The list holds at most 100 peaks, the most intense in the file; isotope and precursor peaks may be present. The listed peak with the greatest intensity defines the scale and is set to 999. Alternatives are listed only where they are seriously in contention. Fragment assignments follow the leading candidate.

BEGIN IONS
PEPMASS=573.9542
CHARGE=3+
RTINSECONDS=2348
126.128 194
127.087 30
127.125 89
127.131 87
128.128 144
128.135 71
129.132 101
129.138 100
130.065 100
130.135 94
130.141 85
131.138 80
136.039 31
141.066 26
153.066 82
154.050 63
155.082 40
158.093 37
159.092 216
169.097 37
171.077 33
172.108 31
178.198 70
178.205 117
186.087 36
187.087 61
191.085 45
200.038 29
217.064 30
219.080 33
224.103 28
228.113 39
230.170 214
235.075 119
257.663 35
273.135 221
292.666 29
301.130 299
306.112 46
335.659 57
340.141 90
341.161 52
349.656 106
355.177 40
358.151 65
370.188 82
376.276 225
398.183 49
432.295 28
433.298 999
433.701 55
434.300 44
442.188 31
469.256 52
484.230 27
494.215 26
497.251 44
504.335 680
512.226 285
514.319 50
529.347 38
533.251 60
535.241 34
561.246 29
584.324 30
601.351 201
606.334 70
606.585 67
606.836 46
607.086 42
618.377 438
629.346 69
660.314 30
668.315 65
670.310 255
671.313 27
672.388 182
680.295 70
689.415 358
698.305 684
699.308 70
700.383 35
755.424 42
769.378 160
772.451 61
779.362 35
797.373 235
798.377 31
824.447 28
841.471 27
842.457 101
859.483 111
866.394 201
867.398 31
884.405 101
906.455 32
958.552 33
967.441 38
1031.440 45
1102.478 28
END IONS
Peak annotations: y(1) 376.276, y(2) 433.298, y(3) 504.335, y(4) 618.377, y(5) 689.415, b(2) 301.130, b(3) 358.151, b(5) 512.226, b(6) 698.305, b(6)(2+) 349.656, b(7) 797.373, b(8) 884.405, b(9) 1031.440, b(10) 1102.478, y(4)-NH3 601.351, y(5)-NH3 672.388, y(6)-CH4SO 772.451, y(7)-CH4SO 859.483, y(7)-NH3 906.455, y(8)-CH4SO 958.552, b(3)-H2O 340.141, b(5)-H2O 494.215, b(6)-H2O 680.295, b(7)-H2O 779.362, b(8)-H2O 866.394, b(8)-H2O(2+) 433.701, b(9)-CH4SO 967.441, a(2) 273.135, a(5) 484.230, a(6) 670.310, a(7) 769.378, int. GP-CO 127.087, int. GP 155.082, int. AN-CO 158.093, int. AN 186.087, int. M(ox)A-CO 191.085, int. SM(ox)-H2O 217.064, int. M(ox)A 219.080, int. SM(ox) 235.075, int. SM(ox)A 306.112, int. PGW 341.161, int. GPGW 398.183, imm W 159.092, tag ion 230.170, tag reporter 126.128, tag reporter 127.125, tag reporter 127.131, tag reporter 128.128, tag reporter 128.135, tag reporter 129.132, tag reporter 129.138, tag reporter 130.135, tag reporter 130.141, tag reporter 131.138, y(2) isotope 434.300, a(6) isotope 671.313, b(6) isotope 699.308, b(7) isotope 798.377, b(8)-H2O isotope 867.398
Top candidate: HYGPGWVSM(ox)ANAGK(tmt)
Chance of being right: 99%
Protein: Peptidyl-prolyl cis-trans isomerase B (Ppib, P24369)
Protein positions: 132-145
Protein's organism: Mus musculus

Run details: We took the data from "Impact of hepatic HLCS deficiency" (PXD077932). The sample was sourced from Mus musculus. Sample conditions: run type: fraction series; material: liver; genotype: Hlcs floxed; time: 24 h fasted; tmt mix: eGFP-injected control and iCre-injected Hlcs liver knockout; fraction: 15. Protease used: trypsin. The measurements used Orbitrap Fusion Lumos as the mass spectrometer and HCD for fragmentation.